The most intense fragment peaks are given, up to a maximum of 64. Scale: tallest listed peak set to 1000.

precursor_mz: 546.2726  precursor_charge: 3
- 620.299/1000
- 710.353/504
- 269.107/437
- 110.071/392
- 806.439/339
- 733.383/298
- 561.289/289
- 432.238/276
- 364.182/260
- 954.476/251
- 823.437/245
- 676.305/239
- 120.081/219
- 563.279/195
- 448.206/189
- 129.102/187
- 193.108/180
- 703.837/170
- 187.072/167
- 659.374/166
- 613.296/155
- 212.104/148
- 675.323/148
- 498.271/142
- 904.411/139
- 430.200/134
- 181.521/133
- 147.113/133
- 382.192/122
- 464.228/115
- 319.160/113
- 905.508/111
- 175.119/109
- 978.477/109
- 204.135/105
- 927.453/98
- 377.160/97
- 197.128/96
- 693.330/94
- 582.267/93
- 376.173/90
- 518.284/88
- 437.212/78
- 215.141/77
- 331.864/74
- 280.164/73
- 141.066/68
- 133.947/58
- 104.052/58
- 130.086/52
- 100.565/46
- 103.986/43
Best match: QQHIADPNLGMWAR 90%
Monoisotopic mass: 1635.7940 Da | Mass error: +1.2 ppm | Matched intensity: 36% | Protein: Rhoptry neck protein RON5 (RON5, S8ERS3) | Protein positions: 849-862 | Protein's organism: Toxoplasma gondii | Precursor neutral mass: 1635.796 Da
Interpreted peaks:
  620.299 y5
  110.071 immonium H
  733.383 y6
  432.238 y3
  676.305 b6-17
  563.279 y4
  675.323 b6-18
  464.228 y8-17(2+)
  175.119 y1
  927.453 y8-17
  377.160 b3-17
  693.330 b6
  376.173 b3-18
  437.212 int HIAD
  104.052 immonium M

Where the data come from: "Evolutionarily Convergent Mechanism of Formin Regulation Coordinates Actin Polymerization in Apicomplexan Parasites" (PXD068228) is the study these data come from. Organism: Toxoplasma gondii ME49. The digesting enzyme was trypsin. Tandem mass spectra were obtained on Orbitrap Eclipse.